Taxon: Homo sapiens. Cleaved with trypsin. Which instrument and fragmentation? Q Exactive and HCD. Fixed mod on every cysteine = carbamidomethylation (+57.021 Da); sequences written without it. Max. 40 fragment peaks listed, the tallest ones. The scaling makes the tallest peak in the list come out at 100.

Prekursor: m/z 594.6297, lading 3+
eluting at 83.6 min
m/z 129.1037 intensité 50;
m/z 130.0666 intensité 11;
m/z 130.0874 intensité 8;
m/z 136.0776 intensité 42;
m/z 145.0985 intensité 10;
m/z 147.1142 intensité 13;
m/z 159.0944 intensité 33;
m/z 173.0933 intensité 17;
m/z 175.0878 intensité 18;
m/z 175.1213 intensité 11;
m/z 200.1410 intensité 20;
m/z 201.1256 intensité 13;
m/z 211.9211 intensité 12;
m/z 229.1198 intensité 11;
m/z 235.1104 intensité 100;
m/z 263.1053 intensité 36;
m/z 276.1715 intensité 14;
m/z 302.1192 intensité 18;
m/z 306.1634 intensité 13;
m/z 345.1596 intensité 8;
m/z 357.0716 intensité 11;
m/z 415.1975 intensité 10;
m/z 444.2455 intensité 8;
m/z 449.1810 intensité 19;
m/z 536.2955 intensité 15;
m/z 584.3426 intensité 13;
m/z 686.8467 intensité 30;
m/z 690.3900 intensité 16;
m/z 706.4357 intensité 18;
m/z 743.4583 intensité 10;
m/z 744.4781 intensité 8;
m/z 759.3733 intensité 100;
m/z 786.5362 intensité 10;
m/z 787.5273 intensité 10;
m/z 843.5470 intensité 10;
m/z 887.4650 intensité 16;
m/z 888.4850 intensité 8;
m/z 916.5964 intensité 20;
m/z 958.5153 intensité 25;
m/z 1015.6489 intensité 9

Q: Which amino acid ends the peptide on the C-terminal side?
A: R = arginine.

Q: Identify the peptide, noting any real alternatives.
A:
1) DFFWDIAKPEQETR	near certain

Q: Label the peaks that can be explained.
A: 175.1213 (y1+) | 276.1715 (y2+) | 759.3733 (y6+) | 887.4650 (y7+) | 444.2455 (y7++) | 958.5153 (y8+) | 536.2955 (y9++) | 686.8467 (y11++) | 263.1053 (b2+) | 235.1104 (a2+) | 200.1410 (internal-AK) | 201.1256 (internal-DI-CO) | 229.1198 (internal-DI) | 302.1192 (internal-WD) | 159.0944 (immonium W)

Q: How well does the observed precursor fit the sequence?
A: The m/z should be 594.6213 in theory, so the error is +14.1 ppm.

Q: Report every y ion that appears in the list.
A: y1, y2, y6, y7, y8, y9 and y11.